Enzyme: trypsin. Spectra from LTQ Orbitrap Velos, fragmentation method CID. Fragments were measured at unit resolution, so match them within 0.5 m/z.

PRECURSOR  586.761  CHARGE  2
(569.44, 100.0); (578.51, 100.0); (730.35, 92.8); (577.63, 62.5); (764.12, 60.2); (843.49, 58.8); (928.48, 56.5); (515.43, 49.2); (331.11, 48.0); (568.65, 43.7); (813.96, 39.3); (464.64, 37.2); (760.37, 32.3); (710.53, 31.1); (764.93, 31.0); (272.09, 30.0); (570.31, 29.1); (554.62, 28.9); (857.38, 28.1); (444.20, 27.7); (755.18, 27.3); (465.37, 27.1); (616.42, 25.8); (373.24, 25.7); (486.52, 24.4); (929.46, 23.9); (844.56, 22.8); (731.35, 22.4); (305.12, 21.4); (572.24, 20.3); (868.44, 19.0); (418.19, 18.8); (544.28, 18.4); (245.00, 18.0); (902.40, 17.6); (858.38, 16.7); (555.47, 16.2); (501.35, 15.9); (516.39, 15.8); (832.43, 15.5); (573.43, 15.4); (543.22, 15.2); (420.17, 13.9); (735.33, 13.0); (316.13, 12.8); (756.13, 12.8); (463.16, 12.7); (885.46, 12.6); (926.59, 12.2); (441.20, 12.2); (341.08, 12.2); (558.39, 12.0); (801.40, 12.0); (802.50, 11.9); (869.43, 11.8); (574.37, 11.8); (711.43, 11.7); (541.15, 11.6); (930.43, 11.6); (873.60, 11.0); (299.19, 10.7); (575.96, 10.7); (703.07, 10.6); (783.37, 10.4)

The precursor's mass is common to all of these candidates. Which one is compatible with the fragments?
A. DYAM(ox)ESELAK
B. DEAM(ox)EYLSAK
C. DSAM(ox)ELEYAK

Option B: DEAM(ox)EYLSAK. Count of matched b and y ions: 1 for A, 11 for B and 0 for C.

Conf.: 98%
Fragment ions: 577.63 (precursor-H2O++), 928.48 (y8), 464.64 (y8++), 710.53 (y6), 857.38 (y7), 755.18 (b6), 929.46 (y8 isotope), 305.12 (y3), 868.44 (b7), 418.19 (y4), 245.00 (b2), 858.38 (y7 isotope), 316.13 (b3), 756.13 (b6 isotope), 463.16 (b4), 869.43 (b7 isotope), 711.43 (y6 isotope)